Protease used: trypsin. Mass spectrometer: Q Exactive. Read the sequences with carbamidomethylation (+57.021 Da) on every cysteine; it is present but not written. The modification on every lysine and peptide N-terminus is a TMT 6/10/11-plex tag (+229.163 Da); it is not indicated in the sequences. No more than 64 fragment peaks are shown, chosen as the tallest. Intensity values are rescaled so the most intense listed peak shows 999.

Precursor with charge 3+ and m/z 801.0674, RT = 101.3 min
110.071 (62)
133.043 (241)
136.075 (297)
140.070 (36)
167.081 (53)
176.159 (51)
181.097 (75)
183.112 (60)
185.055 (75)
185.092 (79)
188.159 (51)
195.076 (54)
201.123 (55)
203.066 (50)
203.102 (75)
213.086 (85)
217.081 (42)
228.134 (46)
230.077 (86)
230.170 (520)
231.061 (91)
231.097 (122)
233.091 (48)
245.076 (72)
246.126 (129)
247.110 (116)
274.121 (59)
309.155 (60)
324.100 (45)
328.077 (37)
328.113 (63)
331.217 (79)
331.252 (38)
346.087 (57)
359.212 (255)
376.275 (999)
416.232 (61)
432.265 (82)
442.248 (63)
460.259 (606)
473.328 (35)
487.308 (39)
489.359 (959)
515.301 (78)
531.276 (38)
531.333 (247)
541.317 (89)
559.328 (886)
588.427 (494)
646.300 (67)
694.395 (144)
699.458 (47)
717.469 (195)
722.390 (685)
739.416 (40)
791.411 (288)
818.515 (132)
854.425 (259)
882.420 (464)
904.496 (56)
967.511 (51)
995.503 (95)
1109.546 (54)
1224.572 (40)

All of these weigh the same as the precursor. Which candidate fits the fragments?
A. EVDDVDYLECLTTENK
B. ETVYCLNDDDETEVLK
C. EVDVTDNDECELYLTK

Candidate B. Matched b and y ions stand at 2 for A, 13 for B and 2 for C.

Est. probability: 0.99
Ions assigned: 133.043 is immonium C(cam); 136.075 is immonium Y; 183.112 is internal TV-H2O; 201.123 is internal TV; 203.066 is internal DD-CO; 203.102 is internal ET-CO; 213.086 is internal ET-H2O; 217.081 is internal DE-CO; 228.134 is internal LN; 230.077 is internal ND; 230.170 is whole tag; 231.061 is internal DD; 231.097 is internal ET; 245.076 is internal DE; 246.126 is internal CL-CO; 274.121 is internal CL; 324.100 is internal YC; 331.217 is a1; 346.087 is internal DDD; 359.212 is b1; 376.275 is y1; 432.265 is a2; 442.248 is b2-H2O; 460.259 is b2; 489.359 is y2; 531.333 is a3; 541.317 is b3-H2O; 559.328 is b3; 588.427 is y3; 694.395 is a4; 699.458 is y4-H2O; 717.469 is y4; 722.390 is b4; 818.515 is y5; 854.425 is a5; 882.420 is b5; 967.511 is a6; 995.503 is b6; 1109.546 is b7; 1224.572 is b8